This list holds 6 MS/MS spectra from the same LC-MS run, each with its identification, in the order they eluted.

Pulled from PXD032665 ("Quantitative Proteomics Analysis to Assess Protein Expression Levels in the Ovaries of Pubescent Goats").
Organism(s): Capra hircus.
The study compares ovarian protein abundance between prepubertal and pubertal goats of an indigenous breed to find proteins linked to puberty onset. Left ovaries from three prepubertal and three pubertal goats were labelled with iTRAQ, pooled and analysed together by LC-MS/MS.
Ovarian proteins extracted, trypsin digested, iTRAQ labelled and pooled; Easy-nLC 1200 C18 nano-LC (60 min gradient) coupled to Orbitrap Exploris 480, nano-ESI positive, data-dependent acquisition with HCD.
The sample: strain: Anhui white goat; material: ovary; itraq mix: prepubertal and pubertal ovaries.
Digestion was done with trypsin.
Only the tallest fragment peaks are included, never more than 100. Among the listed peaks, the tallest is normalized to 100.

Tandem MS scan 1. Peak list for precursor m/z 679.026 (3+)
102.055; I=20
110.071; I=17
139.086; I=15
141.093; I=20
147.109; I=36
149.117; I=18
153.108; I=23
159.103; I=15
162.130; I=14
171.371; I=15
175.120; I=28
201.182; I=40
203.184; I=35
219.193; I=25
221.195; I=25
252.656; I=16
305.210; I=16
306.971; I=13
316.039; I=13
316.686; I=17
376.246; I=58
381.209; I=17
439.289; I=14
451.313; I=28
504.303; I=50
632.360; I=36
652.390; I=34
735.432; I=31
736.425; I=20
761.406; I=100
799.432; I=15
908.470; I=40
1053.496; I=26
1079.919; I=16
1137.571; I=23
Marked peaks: 102.055 is Imm-E; 305.210 is cleaved tag; 376.246 is b1; 451.313 is y1; 504.303 is b2; 632.360 is b3; 652.390 is y3; 761.406 is b4; 908.470 is b5; 1137.571 is b8
Potential peptides:
1. [+304.2054]-AQQEFATGVM[+15.9949]SNK[+304.2054] - 99%
Elemental formula: C73[13C]14H143N23[15N]2O28S; Share of listed intensity explained: 44%; Order not fixed by the main ion series: A6-G8, V9-M10, S11-N12

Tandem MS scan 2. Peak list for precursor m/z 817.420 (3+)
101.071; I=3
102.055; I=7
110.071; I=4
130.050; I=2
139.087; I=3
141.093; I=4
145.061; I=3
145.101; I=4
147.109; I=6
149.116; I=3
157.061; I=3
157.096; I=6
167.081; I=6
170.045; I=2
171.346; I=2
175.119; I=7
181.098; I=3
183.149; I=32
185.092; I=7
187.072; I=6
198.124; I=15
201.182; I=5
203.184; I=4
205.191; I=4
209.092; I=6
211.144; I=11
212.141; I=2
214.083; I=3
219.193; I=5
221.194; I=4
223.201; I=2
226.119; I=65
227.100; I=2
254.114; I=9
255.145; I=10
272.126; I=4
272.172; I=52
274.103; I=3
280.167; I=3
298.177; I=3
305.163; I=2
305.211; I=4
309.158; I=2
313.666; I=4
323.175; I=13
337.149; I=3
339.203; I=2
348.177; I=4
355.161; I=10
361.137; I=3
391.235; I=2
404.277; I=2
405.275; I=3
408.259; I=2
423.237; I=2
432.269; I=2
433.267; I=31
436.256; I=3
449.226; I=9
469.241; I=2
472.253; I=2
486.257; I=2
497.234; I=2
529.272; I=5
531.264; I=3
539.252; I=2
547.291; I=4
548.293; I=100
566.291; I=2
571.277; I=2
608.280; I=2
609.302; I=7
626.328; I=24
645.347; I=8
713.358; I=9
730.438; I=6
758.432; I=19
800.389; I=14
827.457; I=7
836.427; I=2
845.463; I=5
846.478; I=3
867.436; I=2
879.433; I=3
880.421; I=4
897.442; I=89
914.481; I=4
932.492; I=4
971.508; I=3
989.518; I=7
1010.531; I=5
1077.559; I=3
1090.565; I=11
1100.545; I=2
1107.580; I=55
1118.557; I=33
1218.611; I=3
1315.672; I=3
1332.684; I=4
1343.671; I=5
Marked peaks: 101.071 is Imm-Q; 102.055 is Imm-E; 145.061 is SG internal; 157.096 is PS-CO internal; 167.081 is PS-H2O internal; 175.119 is y1; 183.149 is PL-CO internal; 185.092 is PS internal; 187.072 is GE internal; 198.124 is PQ-CO internal; 211.144 is PL internal; 226.119 is PQ internal; 254.114 is PSS-H2O internal; 255.145 is y2-NH3; 272.126 is PSS internal; 272.172 is y2; 274.103 is SGE internal; 280.167 is PLS-H2O internal; 298.177 is PLS internal; 305.211 is cleaved tag; 313.666 is y6^2+; 337.149 is EPQ-H2O internal; 339.203 is QPL internal; 348.177 is y7-H2O^2+; 355.161 is EPQ internal; 361.137 is SSGE internal; 405.275 is a1; 433.267 is b1; 436.256 is PQPL internal; 449.226 is y9^2+; 472.253 is y4; 497.234 is PSSPGA internal; 529.272 is y5; 531.264 is b2-NH3; 548.293 is b2; 609.302 is y6-NH3; 626.328 is y6; 645.347 is b3; 713.358 is y7; 730.438 is a4; 758.432 is b4; 800.389 is y8; 827.457 is b5-H2O; 845.463 is b5; 879.433 is y9-H2O; 880.421 is y9-NH3; 897.442 is y9; 914.481 is b6-H2O; 932.492 is b6; 971.508 is b7-H2O; 989.518 is b7; 1010.531 is y10; 1090.565 is y11-NH3; 1100.545 is b8-H2O; 1107.580 is y11; 1118.557 is b8; 1218.611 is y12-NH3; 1315.672 is y13-NH3; 1332.684 is y13; 1343.671 is b10
Potential peptides:
1. [+304.2054]-QDPLSSGEPQPLPSSPGAEPR - 99%
Elemental formula: C98[13C]7H168N29[15N]O37; Share of listed intensity explained: 86%; Protein match: DNA replication licensing factor MCM4 (MCM4, A0A452F3J6); Order not fixed by the main ion series: P9-Q10, A18-E19

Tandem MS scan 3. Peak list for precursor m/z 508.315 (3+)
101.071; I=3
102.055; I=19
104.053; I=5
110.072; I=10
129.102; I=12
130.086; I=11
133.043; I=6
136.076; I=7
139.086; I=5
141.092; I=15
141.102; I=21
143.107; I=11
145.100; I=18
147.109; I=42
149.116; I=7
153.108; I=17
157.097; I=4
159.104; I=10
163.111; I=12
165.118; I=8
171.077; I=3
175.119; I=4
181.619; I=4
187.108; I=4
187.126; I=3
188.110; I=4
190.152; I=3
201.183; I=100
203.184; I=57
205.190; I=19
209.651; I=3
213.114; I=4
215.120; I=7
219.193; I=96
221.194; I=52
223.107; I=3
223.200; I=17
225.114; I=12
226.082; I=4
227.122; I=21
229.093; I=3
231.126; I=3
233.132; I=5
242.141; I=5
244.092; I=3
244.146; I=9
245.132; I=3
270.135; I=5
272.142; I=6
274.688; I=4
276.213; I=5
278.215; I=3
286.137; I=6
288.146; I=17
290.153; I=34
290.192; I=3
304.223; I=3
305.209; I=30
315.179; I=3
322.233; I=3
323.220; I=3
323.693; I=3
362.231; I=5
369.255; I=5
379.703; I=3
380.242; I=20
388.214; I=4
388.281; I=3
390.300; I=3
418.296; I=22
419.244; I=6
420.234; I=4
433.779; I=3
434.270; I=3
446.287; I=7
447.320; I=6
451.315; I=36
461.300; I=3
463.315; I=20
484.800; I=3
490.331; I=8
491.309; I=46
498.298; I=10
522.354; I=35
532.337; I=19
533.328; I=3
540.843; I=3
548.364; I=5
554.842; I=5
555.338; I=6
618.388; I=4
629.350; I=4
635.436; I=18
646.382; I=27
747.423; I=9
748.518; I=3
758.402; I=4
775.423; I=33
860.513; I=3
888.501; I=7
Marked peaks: 102.055 is Imm-E; 305.209 is cleaved tag; 390.300 is a1; 418.296 is b1; 451.315 is y1; 522.354 is y2; 532.337 is b2; 618.388 is a3; 629.350 is b3-NH3; 635.436 is y3; 646.382 is b3; 747.423 is a4; 748.518 is y4; 758.402 is b4-NH3; 775.423 is b4; 860.513 is a5; 888.501 is b5
Potential peptides:
1. [+304.2054]-LNNELLAK[+304.2054] - 99%
Elemental formula: C54[13C]14H119N17[15N]2O19; Share of listed intensity explained: 22%; Order not fixed by the main ion series: none

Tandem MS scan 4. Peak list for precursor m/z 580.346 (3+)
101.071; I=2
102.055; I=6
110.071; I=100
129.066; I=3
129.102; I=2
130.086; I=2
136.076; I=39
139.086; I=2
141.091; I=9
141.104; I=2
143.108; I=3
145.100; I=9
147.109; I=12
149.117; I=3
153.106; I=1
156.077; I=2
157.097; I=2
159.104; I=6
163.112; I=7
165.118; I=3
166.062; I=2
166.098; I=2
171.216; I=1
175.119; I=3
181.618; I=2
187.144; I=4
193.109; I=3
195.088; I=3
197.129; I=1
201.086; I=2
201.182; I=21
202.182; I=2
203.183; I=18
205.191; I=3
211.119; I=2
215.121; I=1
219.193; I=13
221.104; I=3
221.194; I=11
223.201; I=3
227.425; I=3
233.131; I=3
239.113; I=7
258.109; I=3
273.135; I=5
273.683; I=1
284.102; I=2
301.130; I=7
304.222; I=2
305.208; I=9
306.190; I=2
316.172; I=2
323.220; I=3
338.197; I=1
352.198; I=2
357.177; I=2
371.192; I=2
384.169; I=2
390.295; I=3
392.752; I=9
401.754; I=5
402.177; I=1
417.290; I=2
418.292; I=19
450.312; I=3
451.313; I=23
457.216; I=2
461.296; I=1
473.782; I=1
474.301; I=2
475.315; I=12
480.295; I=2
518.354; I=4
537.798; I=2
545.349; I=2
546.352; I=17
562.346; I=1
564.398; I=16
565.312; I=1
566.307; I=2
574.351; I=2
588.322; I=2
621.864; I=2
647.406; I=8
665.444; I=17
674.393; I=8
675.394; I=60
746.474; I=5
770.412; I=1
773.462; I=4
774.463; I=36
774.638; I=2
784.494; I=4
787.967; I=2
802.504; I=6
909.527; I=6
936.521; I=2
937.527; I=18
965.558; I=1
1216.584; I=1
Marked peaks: 101.071 is GA-CO internal; 102.055 is Imm-E; 110.071 is Imm-H; 129.066 is GA internal; 136.076 is Imm-Y; 201.086 is AE internal; 211.119 is HT-CO internal; 221.104 is HT-H2O internal; 239.113 is HT internal; 258.109 is GAE internal; 273.135 is YH-CO internal; 301.130 is YH internal; 352.198 is HTL internal; 357.177 is GAEV internal; 390.295 is a1; 392.752 is y4-H2O^2+; 401.754 is y4^2+; 402.177 is YHT internal; 418.292 is b1; 451.313 is y1; 475.315 is b2; 518.354 is a3; 537.798 is b7^2+; 546.352 is b3; 564.398 is y2; 574.351 is precursor-H2O^3+; 588.322 is b8^2+; 665.444 is y3; 675.394 is b4; 774.463 is b5; 784.494 is y4-H2O; 802.504 is y4; 909.527 is a6; 937.527 is b6; 965.558 is y5
Potential peptides:
1. [+304.2054]-LGAEVYHTLK[+304.2054] - 99%
Elemental formula: C66[13C]14H131N19[15N]2O21; Share of listed intensity explained: 64%; Order not fixed by the main ion series: none

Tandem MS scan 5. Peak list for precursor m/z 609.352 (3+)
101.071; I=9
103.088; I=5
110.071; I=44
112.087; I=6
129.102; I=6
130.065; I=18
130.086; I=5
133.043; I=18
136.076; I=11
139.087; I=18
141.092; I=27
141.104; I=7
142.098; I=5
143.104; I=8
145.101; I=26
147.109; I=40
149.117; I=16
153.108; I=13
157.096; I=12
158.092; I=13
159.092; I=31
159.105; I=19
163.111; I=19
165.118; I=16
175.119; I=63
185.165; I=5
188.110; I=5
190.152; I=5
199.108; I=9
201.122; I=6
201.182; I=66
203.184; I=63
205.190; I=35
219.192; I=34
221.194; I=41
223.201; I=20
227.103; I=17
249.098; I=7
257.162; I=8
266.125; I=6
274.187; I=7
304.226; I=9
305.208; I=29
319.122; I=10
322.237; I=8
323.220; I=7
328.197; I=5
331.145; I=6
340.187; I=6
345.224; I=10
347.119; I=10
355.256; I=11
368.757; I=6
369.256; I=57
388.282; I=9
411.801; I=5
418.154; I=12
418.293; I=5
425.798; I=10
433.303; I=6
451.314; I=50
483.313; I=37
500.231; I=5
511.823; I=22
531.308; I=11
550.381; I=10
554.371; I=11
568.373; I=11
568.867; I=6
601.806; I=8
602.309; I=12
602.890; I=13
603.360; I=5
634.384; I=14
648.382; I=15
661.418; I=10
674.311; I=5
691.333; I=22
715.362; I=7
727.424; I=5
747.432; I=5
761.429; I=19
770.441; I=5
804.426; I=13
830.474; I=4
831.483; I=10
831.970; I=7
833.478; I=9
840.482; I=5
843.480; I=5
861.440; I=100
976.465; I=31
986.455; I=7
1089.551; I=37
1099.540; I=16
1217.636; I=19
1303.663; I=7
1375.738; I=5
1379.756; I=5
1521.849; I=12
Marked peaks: 112.087 is Imm-R-NH3; 133.043 is Imm-C(cam); 158.092 is y1-NH3; 159.092 is Imm-W; 175.119 is y1; 257.162 is y2-NH3; 274.187 is y2; 328.197 is y3-NH3; 331.145 is GIC[+57.0215] internal; 345.224 is y3; 369.256 is b1^2+; 418.154 is C[+57.0215]WA internal; 425.798 is b2^2+; 483.313 is b3^2+; 511.823 is b4^2+; 531.308 is y4; 568.373 is b5^2+; 603.360 is precursor-H2O^3+; 648.382 is b6^2+; 674.311 is y5-NH3; 691.333 is y5; 804.426 is y6; 861.440 is y7; 976.465 is y8; 1089.551 is y9
Potential peptides:
1. [+304.2054]-K[+304.2054]LDGIC[+57.0215]WAVR - 99%
Elemental formula: C68[13C]14H136N22[15N]2O20S; Share of listed intensity explained: 35%; Order not fixed by the main ion series: none

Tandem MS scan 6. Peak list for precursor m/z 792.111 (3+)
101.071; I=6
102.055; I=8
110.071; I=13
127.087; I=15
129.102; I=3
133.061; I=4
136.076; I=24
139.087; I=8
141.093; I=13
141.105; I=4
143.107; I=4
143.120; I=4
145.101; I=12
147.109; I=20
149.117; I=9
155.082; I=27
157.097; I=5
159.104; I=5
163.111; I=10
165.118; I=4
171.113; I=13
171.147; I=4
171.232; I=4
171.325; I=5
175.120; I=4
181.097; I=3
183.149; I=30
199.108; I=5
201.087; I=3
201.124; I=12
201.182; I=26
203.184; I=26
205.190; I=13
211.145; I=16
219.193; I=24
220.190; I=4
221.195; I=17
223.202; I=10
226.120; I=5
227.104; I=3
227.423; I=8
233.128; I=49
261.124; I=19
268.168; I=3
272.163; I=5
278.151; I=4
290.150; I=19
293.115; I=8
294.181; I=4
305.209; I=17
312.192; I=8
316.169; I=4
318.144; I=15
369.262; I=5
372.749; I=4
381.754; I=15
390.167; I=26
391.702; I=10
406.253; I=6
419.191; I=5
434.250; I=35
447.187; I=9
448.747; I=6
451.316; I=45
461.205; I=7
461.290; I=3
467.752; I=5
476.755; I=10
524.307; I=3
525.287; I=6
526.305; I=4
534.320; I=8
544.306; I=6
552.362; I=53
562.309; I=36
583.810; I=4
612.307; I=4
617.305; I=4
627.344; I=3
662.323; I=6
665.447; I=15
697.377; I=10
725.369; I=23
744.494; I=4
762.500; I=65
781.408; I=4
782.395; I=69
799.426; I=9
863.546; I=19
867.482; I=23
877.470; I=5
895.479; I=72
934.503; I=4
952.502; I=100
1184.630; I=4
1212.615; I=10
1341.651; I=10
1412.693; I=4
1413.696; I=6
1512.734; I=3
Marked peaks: 101.071 is Imm-Q; 102.055 is Imm-E; 127.087 is GP-CO internal; 136.076 is Imm-Y; 155.082 is GP internal; 171.113 is GL internal; 181.097 is TP-H2O internal; 183.149 is PL-CO internal; 199.108 is TP internal; 201.087 is EA internal; 201.124 is VT internal; 211.145 is PL internal; 233.128 is PY-CO internal; 261.124 is PY internal; 294.181 is TPL-H2O internal; 305.209 is cleaved tag; 312.192 is TPL internal; 318.144 is GPY internal; 372.749 is y4-H2O^2+; 381.754 is y4^2+; 390.167 is PYE internal; 406.253 is a1; 434.250 is b1; 447.187 is GPYE internal; 451.316 is y1; 461.205 is PYEA internal; 534.320 is a2; 544.306 is b2-H2O; 552.362 is y2; 562.309 is b2; 665.447 is y3; 697.377 is a3; 725.369 is b3; 744.494 is y4-H2O; 762.500 is y4; 782.395 is b4; 863.546 is y5; 867.482 is a5; 877.470 is b5-H2O; 895.479 is b5; 952.502 is b6; 1212.615 is b8; 1341.651 is b9; 1412.693 is b10; 1413.696 is b10 M+1
Potential peptides:
1. [+304.2054]-EQYGLGPYEAVTPLTK[+304.2054] - 99%
Elemental formula: C95[13C]14H172N24[15N]2O32; Share of listed intensity explained: 70%; Protein match: TP53-binding protein 1 (TP53BP1, A0A452E2Y2); Order not fixed by the main ion series: P7-Y8